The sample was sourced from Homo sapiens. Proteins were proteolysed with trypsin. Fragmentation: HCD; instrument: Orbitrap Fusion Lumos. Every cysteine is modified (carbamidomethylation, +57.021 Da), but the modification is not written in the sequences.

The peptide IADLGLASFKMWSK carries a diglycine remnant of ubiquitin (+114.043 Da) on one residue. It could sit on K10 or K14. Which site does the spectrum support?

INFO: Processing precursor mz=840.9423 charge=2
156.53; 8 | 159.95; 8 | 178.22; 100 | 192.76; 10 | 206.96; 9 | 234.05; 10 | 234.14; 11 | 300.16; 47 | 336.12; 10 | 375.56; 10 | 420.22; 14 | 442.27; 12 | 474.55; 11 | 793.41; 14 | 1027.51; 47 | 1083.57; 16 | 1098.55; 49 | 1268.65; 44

The site of modification is K10; the peptide is IADLGLASFK[GG]MWSK. ion(s): y2 at 234.14 and y3 at 420.22 | fits: K10 | does not fit: K14.

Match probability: 99%
Peak annotations:
234.14,y2
420.22,y3
793.41,y5
1027.51,y7
1098.55,y8
1268.65,y10
300.16,b3